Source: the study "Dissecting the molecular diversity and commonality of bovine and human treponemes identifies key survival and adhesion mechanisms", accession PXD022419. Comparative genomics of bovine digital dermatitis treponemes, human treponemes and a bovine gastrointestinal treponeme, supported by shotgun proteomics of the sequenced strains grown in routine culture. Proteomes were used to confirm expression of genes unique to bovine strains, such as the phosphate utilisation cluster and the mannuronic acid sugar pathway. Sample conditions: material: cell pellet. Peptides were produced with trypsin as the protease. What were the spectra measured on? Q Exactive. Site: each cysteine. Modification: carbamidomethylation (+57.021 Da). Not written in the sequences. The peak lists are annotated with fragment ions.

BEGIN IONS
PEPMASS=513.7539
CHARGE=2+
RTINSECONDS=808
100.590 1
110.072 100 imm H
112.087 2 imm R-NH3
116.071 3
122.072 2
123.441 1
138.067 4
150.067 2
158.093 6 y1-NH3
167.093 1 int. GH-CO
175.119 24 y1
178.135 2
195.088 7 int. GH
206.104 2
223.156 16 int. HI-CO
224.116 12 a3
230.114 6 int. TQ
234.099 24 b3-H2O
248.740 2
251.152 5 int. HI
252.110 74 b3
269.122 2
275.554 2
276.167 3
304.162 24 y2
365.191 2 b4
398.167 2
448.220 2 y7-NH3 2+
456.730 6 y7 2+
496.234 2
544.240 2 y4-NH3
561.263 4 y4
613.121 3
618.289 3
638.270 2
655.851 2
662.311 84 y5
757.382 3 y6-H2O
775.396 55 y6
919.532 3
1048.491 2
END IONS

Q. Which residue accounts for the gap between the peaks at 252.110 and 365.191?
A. That is a gap of 113.081, so it matches leucine or isoleucine (L/I) (residue mass 113.084).

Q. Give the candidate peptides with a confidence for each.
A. GGHITQEER
How sure: confident, 99%

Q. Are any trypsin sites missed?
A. It has none.

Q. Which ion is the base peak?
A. For m/z 110.072, the assignment is imm H: the immonium ion of histidine.

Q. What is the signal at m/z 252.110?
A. At m/z 252.110 the ion is b3, which denotes the first 3 residues (GGH), charge 1+.

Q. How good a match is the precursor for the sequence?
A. Calc. m/z 513.7518, error +4.1 ppm.